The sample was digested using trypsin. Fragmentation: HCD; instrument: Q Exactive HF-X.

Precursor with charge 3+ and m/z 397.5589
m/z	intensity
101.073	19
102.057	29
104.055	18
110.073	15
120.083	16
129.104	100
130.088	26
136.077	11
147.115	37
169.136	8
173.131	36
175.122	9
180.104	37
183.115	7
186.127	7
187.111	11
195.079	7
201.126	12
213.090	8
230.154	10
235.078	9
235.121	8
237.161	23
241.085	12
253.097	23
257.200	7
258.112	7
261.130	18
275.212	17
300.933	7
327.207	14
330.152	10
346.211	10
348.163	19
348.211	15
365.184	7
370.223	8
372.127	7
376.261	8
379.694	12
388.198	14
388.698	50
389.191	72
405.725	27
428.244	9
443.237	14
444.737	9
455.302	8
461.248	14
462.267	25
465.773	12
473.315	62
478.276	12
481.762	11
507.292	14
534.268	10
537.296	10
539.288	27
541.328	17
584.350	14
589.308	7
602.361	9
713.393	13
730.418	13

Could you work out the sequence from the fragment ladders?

From precursor m/z 397.5589 and charge 3+, the neutral mass comes to 1189.655 Da.

Reading from the C-terminal end, the y series starts at water plus a proton (19.018):
y1 147.115: +128.097 = K
y2 275.212: +128.097 = K
y3 376.261: +101.049 = T
y4 473.315: +97.054 = P
y5 602.361: +129.046 = E
y6 730.418: +128.057 = Q
Delta mass, final y ion to intact peptide (MH+): 460.24 = a stretch of undetermined residues

b series, reading in from the N-terminus, initial value a proton (1.007):
b2 261.130: +260.123 = a gap that could be L/I + M(+15.99), or P + Y
b3 348.163: +87.033 = S
b4 461.248: +113.085 = L/I
b5 589.308: +128.060 = Q

These steps get as far as {260.123}SLQEPTKK, leaving the gaps open. L is written for L/I.

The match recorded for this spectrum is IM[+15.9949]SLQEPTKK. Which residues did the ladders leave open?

260.123 Da is IM[+15.9949], whose residues add up to 260.119.
The whole peptide comes to 1189.638 Da, against 1189.655 measured.

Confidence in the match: very strong, 99%
Fragment matches: 101.07 (immonium Q) | 102.06 (immonium E) | 104.06 (immonium M) | 129.10 (y1-H2O) | 130.09 (y1-NH3) | 147.12 (y1) | 237.16 (y4 2+) | 257.20 (y2-H2O) | 261.13 (b2) | 275.21 (y2) | 327.21 (internal-PTK) | 330.15 (b3-H2O) | 348.16 (b3) | 376.26 (y3) | 443.24 (b4-H2O) | 455.30 (y4-H2O) | 461.25 (b4) | 465.77 (y8 2+) | 473.32 (y4) | 507.29 (y9-CH4SO 2+) | 539.29 (y9 2+) | 584.35 (y5-H2O) | 589.31 (b5) | 602.36 (y5) | 713.39 (y6-NH3) | 730.42 (y6)